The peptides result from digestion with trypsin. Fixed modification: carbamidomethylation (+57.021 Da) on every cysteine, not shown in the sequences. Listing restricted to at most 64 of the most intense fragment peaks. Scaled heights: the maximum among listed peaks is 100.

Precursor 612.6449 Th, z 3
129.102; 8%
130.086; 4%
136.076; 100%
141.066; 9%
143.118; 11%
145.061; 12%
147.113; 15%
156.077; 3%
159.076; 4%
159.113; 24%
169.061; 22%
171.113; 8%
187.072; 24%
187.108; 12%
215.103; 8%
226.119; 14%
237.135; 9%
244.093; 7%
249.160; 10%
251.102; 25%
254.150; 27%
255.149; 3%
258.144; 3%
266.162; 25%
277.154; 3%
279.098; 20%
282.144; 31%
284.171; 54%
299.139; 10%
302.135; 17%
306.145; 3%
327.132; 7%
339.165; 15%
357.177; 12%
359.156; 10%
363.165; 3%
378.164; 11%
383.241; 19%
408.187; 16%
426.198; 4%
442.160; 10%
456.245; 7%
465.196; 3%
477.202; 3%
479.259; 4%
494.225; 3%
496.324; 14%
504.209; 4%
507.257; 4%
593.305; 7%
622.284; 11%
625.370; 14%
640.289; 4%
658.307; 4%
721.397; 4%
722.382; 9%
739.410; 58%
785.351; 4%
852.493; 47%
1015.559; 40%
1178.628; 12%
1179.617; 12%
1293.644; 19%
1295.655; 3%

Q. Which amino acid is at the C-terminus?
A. Lysine, written K.

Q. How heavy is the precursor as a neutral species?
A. 1834.913 Da, found by subtracting 1.00728 from the m/z and multiplying the difference by 3.

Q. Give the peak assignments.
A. {"y1 +K": 147.113, "y2 +H": 284.171, "y3 +V": 383.241, "y4 +L": 496.324, "y5 +E": 625.370, "y6 +N": 739.410, "y7 +I": 852.493, "y8 +Y": 1015.559, "y9 +Y": 1178.628, "y10 +D": 1293.644, "b2 +EG": 187.072, "b4 +LG": 357.177, "b7 +SVD": 658.307, "y1-H2O": 129.102, "y1-NH3": 130.086, "y2-H2O": 266.162, "y6-H2O": 721.397, "y6-NH3": 722.382, "b2-H2O": 169.061, "b3-H2O": 282.144, "b4-H2O": 339.165, "b5-H2O": 426.198, "b7-H2O": 640.289, "a2": 159.076, "int GL-CO": 143.118, "int GS": 145.061, "int SV-CO": 159.113, "int GL": 171.113, "int SV": 187.108, "int VD": 215.103, "int VH": 237.135, "int NE": 244.093, "int YI-CO": 249.160, "int DY-CO": 251.102, "int LGS": 258.144, "int YI": 277.154, "int DY": 279.098, "int YY-CO": 299.139, "int SVD": 302.135, "int YY": 327.132, "int GSVD": 359.156, "int VDY": 378.164, "int DYY": 442.160, "int NELV": 456.245, "int SVDY": 465.196, "int ELVH": 479.259, "Y immonium": 136.076, "y9 13C": 1179.617}

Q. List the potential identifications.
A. EGLGSVDYYINELVHK
Reliability: 99%

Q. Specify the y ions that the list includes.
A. y1, y2, y3, y4, y5, y6, y7, y8, y9 and y10.

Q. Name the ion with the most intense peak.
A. m/z 136.076 represents Y immonium, namely the immonium ion of tyrosine.

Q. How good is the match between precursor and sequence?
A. The calculated value is m/z 612.6440, and the resulting error is +1.5 ppm.

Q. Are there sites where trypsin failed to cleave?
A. It has none.